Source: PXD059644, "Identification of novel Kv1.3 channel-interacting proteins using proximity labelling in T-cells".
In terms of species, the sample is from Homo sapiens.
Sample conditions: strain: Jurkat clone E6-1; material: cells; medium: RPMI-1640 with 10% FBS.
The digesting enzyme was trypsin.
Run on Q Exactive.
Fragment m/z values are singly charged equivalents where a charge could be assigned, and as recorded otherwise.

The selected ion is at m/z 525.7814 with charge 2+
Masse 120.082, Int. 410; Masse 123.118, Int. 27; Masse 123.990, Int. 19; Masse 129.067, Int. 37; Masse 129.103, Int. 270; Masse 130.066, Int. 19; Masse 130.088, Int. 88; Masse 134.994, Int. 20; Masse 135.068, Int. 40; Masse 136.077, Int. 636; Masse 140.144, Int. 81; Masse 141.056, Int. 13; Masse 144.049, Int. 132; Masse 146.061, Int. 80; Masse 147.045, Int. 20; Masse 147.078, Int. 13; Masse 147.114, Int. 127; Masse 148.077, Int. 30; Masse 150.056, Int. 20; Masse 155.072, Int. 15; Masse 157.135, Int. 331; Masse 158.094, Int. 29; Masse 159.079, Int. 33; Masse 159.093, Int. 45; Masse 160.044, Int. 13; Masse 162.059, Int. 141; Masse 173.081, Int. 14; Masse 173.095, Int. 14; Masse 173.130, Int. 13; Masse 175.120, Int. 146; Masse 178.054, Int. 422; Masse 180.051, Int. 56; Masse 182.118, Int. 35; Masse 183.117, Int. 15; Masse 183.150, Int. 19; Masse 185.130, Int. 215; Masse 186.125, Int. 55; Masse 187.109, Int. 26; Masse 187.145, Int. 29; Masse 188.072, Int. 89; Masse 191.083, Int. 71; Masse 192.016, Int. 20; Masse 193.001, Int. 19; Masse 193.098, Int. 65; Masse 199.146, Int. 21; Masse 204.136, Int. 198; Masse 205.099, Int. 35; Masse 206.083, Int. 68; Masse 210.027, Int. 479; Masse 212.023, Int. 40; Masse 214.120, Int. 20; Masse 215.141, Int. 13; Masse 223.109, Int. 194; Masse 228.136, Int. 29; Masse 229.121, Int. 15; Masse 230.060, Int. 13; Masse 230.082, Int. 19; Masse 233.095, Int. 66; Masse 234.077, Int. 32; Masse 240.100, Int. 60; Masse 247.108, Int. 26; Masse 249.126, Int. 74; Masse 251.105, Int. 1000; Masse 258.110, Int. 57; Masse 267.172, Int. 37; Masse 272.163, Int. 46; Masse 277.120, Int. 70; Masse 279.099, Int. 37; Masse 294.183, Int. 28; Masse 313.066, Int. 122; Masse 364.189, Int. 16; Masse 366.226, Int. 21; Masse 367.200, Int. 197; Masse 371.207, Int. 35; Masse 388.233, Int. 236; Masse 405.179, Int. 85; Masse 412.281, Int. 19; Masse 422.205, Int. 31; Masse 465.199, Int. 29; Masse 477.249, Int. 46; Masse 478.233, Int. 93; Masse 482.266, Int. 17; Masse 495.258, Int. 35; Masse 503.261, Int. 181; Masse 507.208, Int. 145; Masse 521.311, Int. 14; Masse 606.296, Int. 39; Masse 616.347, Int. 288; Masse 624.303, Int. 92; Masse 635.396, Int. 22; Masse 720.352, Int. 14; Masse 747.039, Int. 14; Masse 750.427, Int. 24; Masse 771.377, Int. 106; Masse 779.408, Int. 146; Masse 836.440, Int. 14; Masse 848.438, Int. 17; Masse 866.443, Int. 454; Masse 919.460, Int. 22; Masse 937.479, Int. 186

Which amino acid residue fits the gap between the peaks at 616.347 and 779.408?
The gap equals 163.061 and corresponds to tyrosine (Y), which has a residue mass of 163.063.

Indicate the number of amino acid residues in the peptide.
9 residues long.

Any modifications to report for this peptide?
No, there is none to report.

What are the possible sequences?
LASYLDNVR (confidence 99%)

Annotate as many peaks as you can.
136.077 -> imm. Y, 866.443 -> y7, 157.135 -> a2, 616.347 -> y5, 388.233 -> y3, 185.130 -> b2, 937.479 -> y8, 503.261 -> y4, 175.120 -> y1, 779.408 -> y6, 272.163 -> b3, 371.207 -> y3-17, 158.094 -> y1-17, 848.438 -> y7-18, 364.189 -> int. SYL

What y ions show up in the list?
y1, y3, y4, y5, y6, y7 and y8.

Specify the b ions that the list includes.
b2 and b3.

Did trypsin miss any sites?
No site was missed.

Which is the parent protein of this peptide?
Keratin, type I cytoskeletal 28 (KRT28, Q7Z3Y7), residues 97 to 105.